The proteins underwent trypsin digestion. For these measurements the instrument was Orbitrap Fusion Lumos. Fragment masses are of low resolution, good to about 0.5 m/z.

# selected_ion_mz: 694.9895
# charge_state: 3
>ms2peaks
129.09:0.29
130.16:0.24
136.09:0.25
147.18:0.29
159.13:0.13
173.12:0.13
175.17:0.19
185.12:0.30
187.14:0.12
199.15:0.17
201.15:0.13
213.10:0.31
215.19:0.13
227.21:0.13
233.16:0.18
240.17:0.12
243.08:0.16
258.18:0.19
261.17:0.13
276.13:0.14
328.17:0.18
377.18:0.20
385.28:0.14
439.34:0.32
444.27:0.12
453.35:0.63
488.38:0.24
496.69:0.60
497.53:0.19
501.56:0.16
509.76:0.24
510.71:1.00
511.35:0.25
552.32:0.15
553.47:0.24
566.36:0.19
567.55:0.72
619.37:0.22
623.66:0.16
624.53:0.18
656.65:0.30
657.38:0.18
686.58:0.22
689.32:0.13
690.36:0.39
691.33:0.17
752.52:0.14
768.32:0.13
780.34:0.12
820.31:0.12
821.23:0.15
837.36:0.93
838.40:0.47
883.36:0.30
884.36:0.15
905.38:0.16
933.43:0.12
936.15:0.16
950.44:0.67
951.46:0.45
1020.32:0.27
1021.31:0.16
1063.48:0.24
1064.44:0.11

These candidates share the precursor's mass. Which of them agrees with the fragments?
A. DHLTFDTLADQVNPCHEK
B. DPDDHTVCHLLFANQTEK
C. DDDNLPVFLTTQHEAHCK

It's B: DPDDHTVCHLLFANQTEK.

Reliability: 99%
Assignments: y(1)-H2O 129.09 | y(1) 147.18 | a(2) 185.12 | b(2) 213.10 | y(2) 276.13 | b(3) 328.17 | y(3) 377.18 | b(9)++ 510.71 | b(10)++ 567.55 | y(5) 619.37 | y(6) 690.36 | y(6) 13C 691.33 | y(13)++ 752.52 | b(7) 780.34 | y(14)++ 821.23 | y(7) 837.36 | y(7) 13C 838.40 | b(8) 883.36 | b(8) 13C 884.36 | y(8)-NH3 933.43 | y(16)++ 936.15 | y(8) 950.44 | y(8) 13C 951.46 | b(9) 1020.32 | b(9) 13C 1021.31 | y(9) 1063.48 | y(9) 13C 1064.44